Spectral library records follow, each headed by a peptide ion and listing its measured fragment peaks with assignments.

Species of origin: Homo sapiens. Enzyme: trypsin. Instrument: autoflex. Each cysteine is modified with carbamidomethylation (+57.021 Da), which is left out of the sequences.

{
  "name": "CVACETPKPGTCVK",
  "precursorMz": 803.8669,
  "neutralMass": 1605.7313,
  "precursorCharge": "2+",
  "x": [232.108, 331.138, 354.227, 387.167, 399.176, 416.266, 443.152, 464.172, 488.179, 491.168, 547.278, 548.197, 550.249, 558.138, 564.278, 571.214, 598.214, 602.260, 620.214, 629.323, 639.292, 643.319, 651.299, 658.262, 661.328, 672.276, 674.321, 694.277, 703.259, 719.828, 721.265, 722.262, 723.850, 724.279, 725.366, 731.233, 732.321, 740.361, 782.356, 787.227, 794.869, 795.365, 795.863, 795.918, 796.354, 796.403, 813.393, 818.323, 838.351, 869.468, 886.478, 888.475, 911.473, 929.412, 946.419, 988.531, 1056.453, 1062.348, 1099.548, 1102.458, 1304.623, 1348.614, 1349.646, 1362.893],
  "rel": [41, 22, 8, 8, 14, 9, 8, 7, 8, 7, 8, 8, 7, 7, 11, 7, 8, 8, 8, 14, 14, 17, 8, 11, 63, 10, 18, 9, 16, 13, 17, 59, 9, 9, 7, 9, 10, 8, 11, 9, 19, 24, 28, 16, 11, 15, 7, 7, 10, 9, 100, 12, 11, 9, 8, 17, 7, 8, 7, 11, 7, 8, 7, 12],
  "ion": ["a(2)", "b(3)", "", "", "", "", "", "", "internal CETP", "b(4)", "", "", "", "", "y(5)", "", "", "", "b(5)", "", "", "y(6)-H2O", "", "", "y(6)", "b(12)-H2O^2+", "y(12)^2+", "", "b(6)-H2O", "", "b(6)", "", "y(13)^2+", "", "", "", "", "", "", "", "precursor-H2O^2+", "precursor-NH3^2+", "precursor-NH3^2+ isotope", "", "", "", "", "b(7)", "", "y(8)-NH3", "y(8)", "", "", "", "b(8)", "", "", "", "y(10)-NH3", "", "", "", "", ""]
}
Chance of being right: 0.99

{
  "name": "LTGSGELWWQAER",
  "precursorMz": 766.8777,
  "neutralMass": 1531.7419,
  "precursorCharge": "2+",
  "x": [243.134, 309.660, 318.137, 343.195, 359.187, 373.208, 381.175, 415.159, 425.161, 430.163, 430.755, 503.254, 518.264, 527.242, 545.255, 547.721, 559.775, 576.269, 616.309, 618.242, 622.774, 634.315, 638.323, 640.330, 641.327, 653.067, 654.294, 659.810, 660.327, 689.302, 689.336, 692.411, 701.299, 710.332, 711.345, 727.367, 732.821, 758.370, 759.381, 759.830, 768.811, 768.848, 768.886, 820.424, 835.361, 844.416, 845.439, 858.386, 875.413, 901.439, 916.528, 920.482, 921.417, 934.418, 948.435, 975.464, 988.490, 990.498, 1048.534, 1163.603, 1262.604, 1275.641, 1318.595, 1318.622],
  "rel": [8, 8, 10, 8, 9, 17, 9, 12, 8, 10, 8, 40, 11, 23, 19, 8, 8, 16, 11, 10, 10, 8, 9, 11, 14, 8, 8, 20, 21, 10, 85, 8, 12, 12, 7, 11, 12, 12, 12, 12, 9, 20, 21, 13, 16, 12, 8, 9, 100, 16, 11, 8, 7, 9, 8, 9, 29, 9, 17, 8, 17, 9, 11, 13],
  "ion": ["internal EL", "", "", "", "b(4)", "", "", "", "", "", "", "y(4)", "", "b(6)-H2O", "b(6)", "", "", "", "", "", "", "", "", "b(7)-H2O", "", "", "", "y(11)^2+", "", "", "y(5)", "", "", "y(12)^2+", "", "", "", "precursor-NH3^2+", "", "", "", "", "", "", "", "b(8)", "", "y(6)-NH3", "y(6)", "", "", "", "", "", "", "", "y(7)", "", "", "", "", "", "", "y(11)"]
}
Chance of being right: 0.99

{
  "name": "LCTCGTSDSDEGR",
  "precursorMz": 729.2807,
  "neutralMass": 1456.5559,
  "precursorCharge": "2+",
  "x": [246.125, 246.137, 248.126, 274.122, 307.097, 333.140, 360.161, 361.126, 361.178, 375.165, 422.116, 476.207, 497.724, 562.170, 563.246, 564.233, 581.219, 584.220, 592.722, 592.735, 593.226, 609.226, 618.222, 618.741, 619.263, 630.233, 637.215, 637.793, 653.765, 657.295, 664.237, 669.241, 672.741, 673.240, 674.774, 676.291, 678.264, 692.752, 697.860, 709.322, 711.762, 712.275, 720.275, 720.774, 726.863, 765.291, 765.315, 866.325, 866.350, 895.320, 918.345, 923.365, 923.717, 1025.481, 1054.429, 1065.389, 1080.458, 1083.400, 1083.432, 1084.460, 1085.410, 1148.438, 1184.445, 1186.421],
  "rel": [7, 11, 9, 27, 7, 7, 7, 8, 11, 19, 14, 10, 9, 7, 23, 7, 13, 7, 12, 6, 18, 9, 16, 10, 8, 8, 7, 7, 8, 15, 21, 10, 33, 59, 13, 8, 27, 12, 8, 10, 16, 7, 23, 26, 8, 33, 13, 17, 31, 10, 7, 91, 8, 6, 7, 7, 7, 23, 11, 8, 16, 9, 100, 8],
  "ion": ["a(2)", "", "", "b(2)", "", "", "", "", "y(3)", "b(3)", "internal CTC", "y(4)", "", "", "y(5)", "", "", "y(11)-NH3^2+", "y(11)^2+", "", "y(11)^2+ isotope", "", "", "", "", "", "", "", "", "", "y(12)-NH3^2+", "", "y(12)^2+", "", "", "", "y(6)", "", "", "", "", "", "precursor-H2O^2+", "precursor-NH3^2+", "", "y(7)", "", "", "y(8)", "b(8)", "", "y(9)", "", "", "", "y(10)-H2O", "", "y(10)", "", "", "", "", "y(11)", ""]
}
Chance of being right: 0.99